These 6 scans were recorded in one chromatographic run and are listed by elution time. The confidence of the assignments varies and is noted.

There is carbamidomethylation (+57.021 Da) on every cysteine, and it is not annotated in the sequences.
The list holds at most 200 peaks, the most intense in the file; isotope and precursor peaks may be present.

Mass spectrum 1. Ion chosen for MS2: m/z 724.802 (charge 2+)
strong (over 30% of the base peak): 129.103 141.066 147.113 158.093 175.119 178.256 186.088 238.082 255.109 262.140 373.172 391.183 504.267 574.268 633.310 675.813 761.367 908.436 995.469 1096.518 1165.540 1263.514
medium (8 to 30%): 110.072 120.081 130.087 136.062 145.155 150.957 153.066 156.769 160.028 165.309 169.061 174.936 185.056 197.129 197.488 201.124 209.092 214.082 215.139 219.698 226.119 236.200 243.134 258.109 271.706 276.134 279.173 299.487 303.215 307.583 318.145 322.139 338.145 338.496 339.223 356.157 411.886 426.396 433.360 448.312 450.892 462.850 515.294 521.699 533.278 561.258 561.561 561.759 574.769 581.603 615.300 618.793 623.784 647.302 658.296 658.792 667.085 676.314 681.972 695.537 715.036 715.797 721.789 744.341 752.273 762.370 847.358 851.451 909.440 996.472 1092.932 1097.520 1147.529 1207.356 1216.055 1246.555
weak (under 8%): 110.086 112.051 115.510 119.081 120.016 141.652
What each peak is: 675.813 -> prec-H3PO4++; 158.093 -> a2; 255.109 -> b3-H3PO4; 995.469 -> y8; 1096.518 -> y9; 262.140 -> y2; 186.088 -> b2; 373.172 -> y3-H2O; 1165.540 -> y10-H3PO4; 633.310 -> y5; 908.436 -> y7; 761.367 -> y6; 129.103 -> y1-H2O; 504.267 -> y4; 391.183 -> y3; 147.113 -> y1; 1263.514 -> y10; 744.341 -> y6-NH3; 215.139 -> int EL-CO; 243.134 -> int EL; 1097.520 -> y9 isotope; 130.087 -> y1-NH3; 258.109 -> int QE; 120.081 -> imm F; 276.134 -> int FQ; 909.440 -> y7 isotope; 715.797 -> prec-H2O++; 169.061 -> b2-NH3; 356.157 -> b4-H3PO4; 847.358 -> b8-H3PO4; 618.793 -> y11-H3PO4++; 762.370 -> y6 isotope; 676.314 -> prec-H3PO4++ isotope; 615.300 -> y5-H2O; 996.472 -> y8 isotope
Interpretation: NAS[Phospho]TSFQELEDK
Probability: 99%
Calculated monoisotopic mass: 1447.5868 Da | Backbone bonds with an ion: 10 of 11 | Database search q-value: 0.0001 | From protein: DnaJ homolog subfamily C member 2 (Dnajc2, P54103) | Protein's organism: Mus musculus

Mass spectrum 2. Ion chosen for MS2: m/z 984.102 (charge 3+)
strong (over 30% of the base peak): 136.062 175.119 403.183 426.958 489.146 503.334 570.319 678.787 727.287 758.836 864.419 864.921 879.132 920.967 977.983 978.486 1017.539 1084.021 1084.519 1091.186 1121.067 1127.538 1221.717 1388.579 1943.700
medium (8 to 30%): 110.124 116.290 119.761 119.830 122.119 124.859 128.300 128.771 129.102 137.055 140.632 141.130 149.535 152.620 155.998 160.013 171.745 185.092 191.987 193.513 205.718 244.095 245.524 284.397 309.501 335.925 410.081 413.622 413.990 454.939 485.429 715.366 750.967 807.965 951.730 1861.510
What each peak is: 570.319 -> y10++; 175.119 -> y1; 864.921 -> y16++ isotope; 977.983 -> y19++; 1084.519 -> y21++ isotope; 978.486 -> y19++ isotope; 864.419 -> y16++; 1127.538 -> y22++; 1084.021 -> y21++; 1388.579 -> b27++; 920.967 -> y17++
Interpretation: QS[Phospho]SGEQSPDGGLPSDSSDGQGERPLNLR
Probability: 45%
Runners-up: QSS[Phospho]GEQSPDGGLPSDSSDGQGERPLNLR, probability 45%
Too few site-determining ions to place the modification firmly.
From protein: NGFI-A-binding protein 1 (Nab1, Q61122) | Protein's organism: Mus musculus

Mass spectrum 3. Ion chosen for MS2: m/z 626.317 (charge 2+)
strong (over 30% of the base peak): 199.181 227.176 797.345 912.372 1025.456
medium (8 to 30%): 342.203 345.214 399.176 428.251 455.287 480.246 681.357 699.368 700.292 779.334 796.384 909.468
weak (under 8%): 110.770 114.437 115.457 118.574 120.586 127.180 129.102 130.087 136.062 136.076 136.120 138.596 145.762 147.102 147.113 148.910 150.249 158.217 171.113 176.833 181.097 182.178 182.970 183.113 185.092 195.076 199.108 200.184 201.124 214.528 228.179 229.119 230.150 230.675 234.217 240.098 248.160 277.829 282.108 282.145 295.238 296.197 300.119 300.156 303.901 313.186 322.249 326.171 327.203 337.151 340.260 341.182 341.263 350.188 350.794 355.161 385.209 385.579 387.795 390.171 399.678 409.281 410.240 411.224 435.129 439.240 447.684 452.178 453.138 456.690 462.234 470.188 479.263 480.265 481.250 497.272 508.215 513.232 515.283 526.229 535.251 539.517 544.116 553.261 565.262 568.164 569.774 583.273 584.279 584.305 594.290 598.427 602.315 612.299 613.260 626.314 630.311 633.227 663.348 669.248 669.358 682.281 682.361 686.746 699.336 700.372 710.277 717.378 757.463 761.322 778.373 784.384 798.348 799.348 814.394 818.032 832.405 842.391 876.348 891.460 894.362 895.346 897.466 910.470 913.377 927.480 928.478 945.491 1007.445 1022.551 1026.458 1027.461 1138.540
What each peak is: 199.181 -> a2; 797.345 -> y7; 227.176 -> b2; 1025.456 -> y9; 912.372 -> y8; 399.176 -> y7++; 345.214 -> y3; 699.368 -> y7-H3PO4; 700.292 -> y6; 455.287 -> b4; 428.251 -> y4-H3PO4; 779.334 -> y7-H2O; 342.203 -> int LLD; 927.480 -> y9-H3PO4; 340.260 -> b3; 1138.540 -> y10; 798.348 -> y7 isotope; 229.119 -> int LD; 1026.458 -> y9 isotope; 814.394 -> y8-H3PO4; 1007.445 -> y9-H2O; 327.203 -> y3-H2O; 201.124 -> int LD-CO; 894.362 -> y8-H2O; 147.113 -> y1; 453.138 -> int PSST[Phospho]; 626.314 -> prec++; 613.260 -> y5; 200.184 -> a2 isotope; 515.283 -> y5-H3PO4; 350.188 -> y7-H3PO4++; 399.678 -> y7++ isotope; 913.377 -> y8 isotope; 456.690 -> y8++; 129.102 -> y1-H2O; 228.179 -> b2 isotope; 569.774 -> y10++; 700.372 -> y7-H3PO4 isotope; 185.092 -> int PS; 602.315 -> y6-H3PO4; 390.171 -> y7-H2O++; 1027.461 -> y9 2nd isotope; 895.346 -> y8-NH3; 682.281 -> y6-H2O; 248.160 -> y2; 526.229 -> y4; 300.119 -> int DPS; 230.150 -> y2-H2O; 130.087 -> y1-NH3; 513.232 -> y9++; 322.249 -> b3-H2O; 508.215 -> y4-H2O; 199.108 -> int PT; 282.108 -> int DPS-H2O; 341.263 -> b3 isotope; 799.348 -> y7 2nd isotope; 447.684 -> y8-H2O++; 326.171 -> int LDP; 928.478 -> y9-H3PO4 isotope; 181.097 -> int PT-H2O; 171.113 -> int PT-CO
Interpretation: LLLDPSST[Phospho]PTK
Probability: 98%
Calculated monoisotopic mass: 1250.6159 Da | Backbone bonds with an ion: 10 of 10 | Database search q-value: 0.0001 | From protein: Ragulator complex protein LAMTOR1 (Lamtor1, Q9CQ22) | Protein's organism: Mus musculus

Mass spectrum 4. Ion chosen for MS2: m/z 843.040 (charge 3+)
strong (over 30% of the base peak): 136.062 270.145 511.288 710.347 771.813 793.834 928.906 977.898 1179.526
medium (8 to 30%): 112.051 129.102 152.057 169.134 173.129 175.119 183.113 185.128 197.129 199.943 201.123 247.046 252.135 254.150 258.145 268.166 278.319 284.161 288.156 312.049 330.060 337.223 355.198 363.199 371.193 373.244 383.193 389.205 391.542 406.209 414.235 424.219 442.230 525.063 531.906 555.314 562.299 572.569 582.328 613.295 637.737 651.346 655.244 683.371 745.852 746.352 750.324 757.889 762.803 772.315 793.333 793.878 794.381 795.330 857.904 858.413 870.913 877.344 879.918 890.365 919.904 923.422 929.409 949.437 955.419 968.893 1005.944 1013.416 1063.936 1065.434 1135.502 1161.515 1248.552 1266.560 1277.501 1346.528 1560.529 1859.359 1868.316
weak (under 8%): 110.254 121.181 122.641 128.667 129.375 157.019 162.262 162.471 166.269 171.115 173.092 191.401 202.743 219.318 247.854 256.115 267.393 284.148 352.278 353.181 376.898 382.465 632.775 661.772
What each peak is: 710.347 -> y6; 977.898 -> y17++; 270.145 -> b3-H2O; 928.906 -> y17-H3PO4++; 1179.526 -> y11-H3PO4; 511.288 -> int PVGEK; 173.129 -> a2; 363.199 -> y3; 1346.528 -> y12-H3PO4; 201.123 -> b2; 929.409 -> y17-H3PO4++ isotope; 1013.416 -> y18++; 268.166 -> int APV; 383.193 -> int PVGE; 555.314 -> b6-H2O; 183.113 -> b2-H2O; 613.295 -> y5; 1063.936 -> y19++; 877.344 -> y7; 1277.501 -> y11; 254.150 -> int PVG; 414.235 -> int VGEK; 968.893 -> y17-H2O++; 389.205 -> int SSLT; 1065.434 -> y9; 288.156 -> b3; 175.119 -> y1
Interpretation: LSSLTAPVGEKS[Phospho]PDSTS[Phospho]PSYSTR
Probability: 90%
Calculated monoisotopic mass: 2526.0928 Da | Backbone bonds with an ion: 12 of 22 | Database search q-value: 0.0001 | From protein: Trafficking protein particle complex subunit 12 (Trappc12, Q8K2L8) | Protein's organism: Mus musculus

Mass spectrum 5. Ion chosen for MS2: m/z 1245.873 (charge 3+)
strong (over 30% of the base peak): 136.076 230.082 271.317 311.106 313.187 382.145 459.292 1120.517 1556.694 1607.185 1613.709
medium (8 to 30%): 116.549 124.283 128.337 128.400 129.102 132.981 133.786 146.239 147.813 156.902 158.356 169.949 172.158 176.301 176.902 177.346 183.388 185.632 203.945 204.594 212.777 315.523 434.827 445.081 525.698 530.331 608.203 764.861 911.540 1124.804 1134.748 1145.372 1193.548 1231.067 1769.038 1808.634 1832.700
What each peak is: 459.292 -> y4; 311.106 -> b2; 313.187 -> int PSK; 382.145 -> b3; 136.076 -> imm Y; 911.540 -> y9; 608.203 -> b5-NH3; 530.331 -> y5; 1193.548 -> y11; 129.102 -> y1-H2O
Interpretation: YM[Oxidation]AENPTAGVVQEEEEDNLEYDS[Phospho]DGNPIAPSKK
Probability: 55%

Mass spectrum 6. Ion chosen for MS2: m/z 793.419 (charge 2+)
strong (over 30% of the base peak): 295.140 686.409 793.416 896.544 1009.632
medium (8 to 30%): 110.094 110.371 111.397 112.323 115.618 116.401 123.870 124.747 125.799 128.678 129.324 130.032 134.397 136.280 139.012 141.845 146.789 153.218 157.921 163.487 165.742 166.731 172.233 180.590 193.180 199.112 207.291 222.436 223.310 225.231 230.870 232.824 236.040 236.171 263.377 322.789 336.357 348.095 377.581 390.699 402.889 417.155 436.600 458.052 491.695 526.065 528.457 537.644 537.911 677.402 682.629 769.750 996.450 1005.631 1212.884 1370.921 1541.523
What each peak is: 896.544 -> y8; 793.416 -> prec++; 686.409 -> y6; 1009.632 -> y9
Interpretation: S[Phospho]PSPQLPLPIESIK
Probability: 40%
Runners-up: SPS[Phospho]PQLPLPIESIK, probability 20%
Too few site-determining ions to place the modification firmly.

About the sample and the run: Sample species: Mus musculus. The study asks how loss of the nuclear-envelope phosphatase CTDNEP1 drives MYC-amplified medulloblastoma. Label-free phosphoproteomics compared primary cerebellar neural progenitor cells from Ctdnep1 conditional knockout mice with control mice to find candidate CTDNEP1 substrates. Experimental condition: material: cerebellar neural progenitor cells (primary culture); extract: phosphopeptides. Digestion of the proteins employed trypsin. Acquisition instrument: LTQ Orbitrap Elite.